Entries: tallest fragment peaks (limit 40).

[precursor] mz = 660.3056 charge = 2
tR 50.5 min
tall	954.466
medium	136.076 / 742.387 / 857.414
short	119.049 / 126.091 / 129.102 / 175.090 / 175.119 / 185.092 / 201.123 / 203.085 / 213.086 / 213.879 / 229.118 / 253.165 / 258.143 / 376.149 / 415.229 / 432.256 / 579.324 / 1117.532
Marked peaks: 175.12 y1+ +R; 432.26 y3+ +SK(ac); 579.32 y4+ +F; 742.39 y5+ +Y; 857.41 y6+ +D; 954.47 y7+ +P; 1117.53 y8+ +Y; 203.09 b2+ +AM; 415.23 y3-NH3+; 175.09 a2+; 185.09 internal-PD-CO; 213.09 internal-PD; 258.14 internal-SK(ac); 376.15 internal-YPD; 126.09 Imm-K(ac)-NH3; 136.08 Imm-Y
Peptide matches:
1. AMYPDYFSK(ac)R, very strong, 99%
Mods: acetylation on K9
Precursor error: -3.8 ppm
Explained intensity: 89%
Cleavages seen: 7 of 9
Source protein: NADH dehydrogenase [ubiquinone] 1 beta subcomplex subunit 9 (Ndufb9, Q9CQJ8)
Location: 113-122
Species: Mus musculus
Precursor neutral mass: 1318.597 Da
Order taken from the database: A1-M2, S8-K9

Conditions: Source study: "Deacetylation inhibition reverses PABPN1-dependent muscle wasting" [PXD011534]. Taxon: Mus musculus. Recorded for this sample: genotype: PABPN1 knockdown (shRNA); extract: acetyl-lysine peptide enrichment. Enzyme: trypsin. The instrument used was Q Exactive.